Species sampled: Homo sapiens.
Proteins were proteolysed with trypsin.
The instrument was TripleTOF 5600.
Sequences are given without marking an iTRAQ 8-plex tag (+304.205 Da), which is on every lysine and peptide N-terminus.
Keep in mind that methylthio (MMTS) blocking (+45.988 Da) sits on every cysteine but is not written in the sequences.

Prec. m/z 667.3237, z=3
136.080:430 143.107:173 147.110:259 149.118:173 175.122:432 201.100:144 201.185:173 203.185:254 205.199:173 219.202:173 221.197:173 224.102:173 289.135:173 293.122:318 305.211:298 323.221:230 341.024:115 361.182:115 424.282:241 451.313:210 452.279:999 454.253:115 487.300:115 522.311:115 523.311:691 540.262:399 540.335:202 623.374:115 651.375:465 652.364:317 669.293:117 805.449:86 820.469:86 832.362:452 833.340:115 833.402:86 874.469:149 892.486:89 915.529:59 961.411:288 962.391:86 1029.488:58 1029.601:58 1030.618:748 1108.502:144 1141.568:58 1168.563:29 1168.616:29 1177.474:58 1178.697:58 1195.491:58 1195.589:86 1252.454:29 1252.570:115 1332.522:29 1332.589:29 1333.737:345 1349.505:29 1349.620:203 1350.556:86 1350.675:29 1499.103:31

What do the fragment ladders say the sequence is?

Taking the precursor at m/z 667.3237 with its charge of 3+, we get a neutral mass of 1998.949 Da.

In the y series, reading runs from the C-terminus and begins at water plus a proton (19.018):
y1 175.122: +156.104 = R
y ion 540.262: +365.140 = a gap, not read here
y ion 669.293: +129.031 = E
y ion 832.362: +163.069 = Y
y ion 961.411: +129.049 = E
Beyond the last y ion, up to the whole peptide (MH+): 1038.55 = a gap, not read here

b series, read from the N-terminus, starting from a proton (1.007):
b1 452.279: +451.272 = F with the terminal +304.21
b2 523.311: +71.032 = A
b3 651.375: +128.064 = Q
b5 805.449: +154.074 = possibly G + P
b6 892.486: +87.037 = S
b8 1168.616: +276.130 = possibly E + F, or L/I + Y

Given the precursor mass, the b ion at 892.486 and the y ion at 961.411 break bonds that are 147.07 apart: F

Sequence with mass gaps: FAQ[154.074 Da]SFEYE[365.140 Da]R.

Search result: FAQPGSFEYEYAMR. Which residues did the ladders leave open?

154.074: PG, 154.074 by calculation
365.140: YAM, 365.141 by calculation
Whole peptide: calculated 1998.945 Da, measured 1998.949.

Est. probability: 0.99
Peak assignments: 175.122 (y1), 289.135 (y2-NH3), 305.211 (whole tag), 424.282 (a1), 452.279 (b1), 523.311 (b2), 540.262 (y4), 623.374 (a3), 651.375 (b3), 669.293 (y5), 805.449 (b5), 832.362 (y6), 874.469 (b6-H2O), 892.486 (b6), 961.411 (y7), 1168.616 (b8), 1195.491 (y9)